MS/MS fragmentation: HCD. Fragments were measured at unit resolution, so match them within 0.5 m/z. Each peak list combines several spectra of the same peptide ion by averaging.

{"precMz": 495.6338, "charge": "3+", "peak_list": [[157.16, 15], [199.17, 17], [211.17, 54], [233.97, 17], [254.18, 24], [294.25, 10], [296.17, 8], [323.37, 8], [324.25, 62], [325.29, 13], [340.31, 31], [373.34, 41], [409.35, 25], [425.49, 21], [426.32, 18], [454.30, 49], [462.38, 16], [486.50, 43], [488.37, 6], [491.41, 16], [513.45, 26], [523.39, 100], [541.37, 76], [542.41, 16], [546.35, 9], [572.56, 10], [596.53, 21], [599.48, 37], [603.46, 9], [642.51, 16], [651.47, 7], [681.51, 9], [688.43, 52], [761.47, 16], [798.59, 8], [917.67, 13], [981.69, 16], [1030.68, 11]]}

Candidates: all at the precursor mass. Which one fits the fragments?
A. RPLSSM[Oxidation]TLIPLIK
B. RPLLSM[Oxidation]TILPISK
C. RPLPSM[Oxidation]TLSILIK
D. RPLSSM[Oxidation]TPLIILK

RPLSSM[Oxidation]TPLIILK, labeled D.

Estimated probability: 0.99
Marked peaks: 254.18: b_2 | 373.34: y_3 | 454.30: b_4 | 486.50: y_4 | 491.41: b_9-18^2 | 523.39: b_5-18 | 541.37: b_5 | 542.41: b_5 M+1 | 599.48: y_5 | 688.43: b_6